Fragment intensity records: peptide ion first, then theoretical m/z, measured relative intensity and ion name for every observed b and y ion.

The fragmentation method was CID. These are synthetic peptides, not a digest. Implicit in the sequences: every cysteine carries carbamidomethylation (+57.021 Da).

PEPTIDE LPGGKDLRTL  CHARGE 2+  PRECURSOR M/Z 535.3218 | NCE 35
    211.144  2 (b2)
    389.251  2 (y3)
    401.743  2 (y7²⁺)
    419.251  2 (b8²⁺)
    430.253  15 (y8²⁺)
    453.282  3 (b5)
    469.775  5 (b9²⁺)
    478.780  100 (y9²⁺)
    502.335  33 (y4)
    568.309  10 (b6)
    617.362  8 (y5)
    745.457  2 (y6)
    802.478  4 (y7)
    859.500  12 (y8)
    956.552  2 (y9)

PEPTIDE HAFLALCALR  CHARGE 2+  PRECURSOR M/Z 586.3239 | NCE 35
    209.103  28 (b2)
    288.203  1 (y2)
    356.172  14 (b3)
    359.240  2 (y3)
    442.726  1 (b8²⁺)
    469.256  16 (b4)
    499.268  1 (b9²⁺)
    519.271  9 (y4)
    540.293  11 (b5)
    632.355  16 (y5)
    653.377  6 (b6)
    703.392  34 (y6)
    813.408  2 (b7)
    816.476  41 (y7)
    884.445  3 (b8)
    963.544  100 (y8)
    997.529  5 (b9)
    1034.582  23 (y9)

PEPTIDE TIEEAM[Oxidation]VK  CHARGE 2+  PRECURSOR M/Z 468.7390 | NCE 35
    215.139  25 (b2)
    246.181  1 (y2)
    344.182  4 (b3)
    361.673  2 (y6²⁺)
    393.217  2 (y3)
    418.215  2 (y7²⁺)
    593.296  10 (y5)
    722.339  100 (y6)

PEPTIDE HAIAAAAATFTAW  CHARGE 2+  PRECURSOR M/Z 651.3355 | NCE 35
    205.097  33 (y1)
    276.134  17 (y2)
    377.182  12 (y3)
    389.714  4 (b9²⁺)
    463.248  4 (b10²⁺)
    464.262  8 (b5)
    513.772  29 (b11²⁺)
    524.250  25 (y4)
    535.299  42 (b6)
    549.291  100 (b12²⁺)
    606.336  33 (b7)
    625.298  46 (y5)
    677.373  33 (b8)
    696.335  25 (y6)
    767.372  21 (y7)
    778.421  25 (b9)
    838.409  12 (y8)
    909.446  4 (y9)
    925.489  21 (b10)
    980.484  4 (y10)
    1026.537  33 (b11)
    1097.574  79 (b12)

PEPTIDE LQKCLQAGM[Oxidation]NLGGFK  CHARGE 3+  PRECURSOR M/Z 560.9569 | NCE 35
    242.150  9 (b2)
    351.203  2 (y3)
    386.213  6 (b6²⁺)
    391.697  2 (y7²⁺)
    408.224  10 (y4)
    420.208  6 (y8²⁺)
    421.731  5 (b7²⁺)
    450.242  1 (b8²⁺)
    455.726  12 (y9²⁺)
    519.755  6 (y10²⁺)
    521.308  3 (y5)
    523.760  3 (b9²⁺)
    530.276  5 (b4)
    576.298  2 (y11²⁺)
    580.781  1 (b10²⁺)
    635.351  8 (y6)
    637.323  3 (b11²⁺)
    643.360  5 (b5)
    656.313  7 (y12²⁺)
    694.345  1 (b13²⁺)
    720.360  100 (y13²⁺)
    767.879  3 (b14²⁺)
    771.418  6 (b6)
    782.387  6 (y7)
    784.390  19 (y14²⁺)
    839.408  18 (y8)
    842.455  3 (b7)
    910.445  20 (y9)

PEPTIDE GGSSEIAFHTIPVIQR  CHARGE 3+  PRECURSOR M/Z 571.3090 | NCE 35
    306.695  24 (y5²⁺)
    416.262  4 (y3)
    482.290  2 (y8²⁺)
    494.230  3 (b10²⁺)
    515.330  3 (y4)
    550.772  100 (b11²⁺)
    555.825  2 (y9²⁺)
    591.343  3 (y10²⁺)
    612.383  82 (y5)
    647.885  4 (y11²⁺)
    712.406  3 (y12²⁺)
    725.467  1 (y6)
    755.922  2 (y13²⁺)
    987.453  4 (b10)
    1100.537  10 (b11)

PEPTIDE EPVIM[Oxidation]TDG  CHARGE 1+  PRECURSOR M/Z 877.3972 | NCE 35
    439.255  100 (b4)
    552.233  100 (y5)
    586.291  44 (b5)
    651.302  72 (y6)
    687.338  33 (b6)
    748.355  11 (y7)
    802.365  72 (b7)

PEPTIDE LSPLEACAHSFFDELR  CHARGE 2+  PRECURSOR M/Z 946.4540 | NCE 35
    288.203  4 (y2)
    411.260  3 (b4)
    417.246  10 (y3)
    532.273  4 (y4)
    533.753  1 (b10²⁺)
    540.303  2 (b5)
    611.340  2 (b6)
    676.806  3 (y11²⁺)
    679.341  6 (y5)
    680.821  3 (b12²⁺)
    741.328  4 (y12²⁺)
    771.371  2 (b7)
    797.870  1 (y13²⁺)
    826.409  9 (y6)
    842.408  3 (b8)
    846.396  100 (y14²⁺)
    889.912  4 (y15²⁺)
    913.441  23 (y7)
    979.467  8 (b9)
    1050.500  22 (y8)
    1066.499  4 (b10)
    1121.537  14 (y9)
    1213.567  2 (b11)
    1281.568  14 (y10)
    1352.605  14 (y11)
    1360.635  2 (b12)
    1475.662  6 (b13)
    1481.648  4 (y12)
    1604.705  3 (b14)
    1717.789  2 (b15)

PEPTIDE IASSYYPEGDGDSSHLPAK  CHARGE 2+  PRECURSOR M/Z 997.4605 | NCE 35
    315.203  6 (y3)
    428.287  2 (y4)
    522.256  3 (b5)
    652.378  1 (y6)
    655.305  5 (y13²⁺)
    685.319  6 (b6)
    736.836  8 (y14²⁺)
    739.410  8 (y7)
    818.368  3 (y15²⁺)
    840.363  1 (b16²⁺)
    861.884  4 (y16²⁺)
    905.400  10 (y17²⁺)
    911.458  15 (y9)
    924.408  1 (b18²⁺)
    940.919  2 (y18²⁺)
    968.436  7 (b9)
    1026.485  3 (y10)
    1083.463  14 (b10)
    1212.549  3 (y12)
    1255.511  3 (b12)
    1309.602  100 (y13)
    1472.665  18 (y14)
    1566.634  3 (b15)
    1635.729  2 (y15)
    1679.718  18 (b16)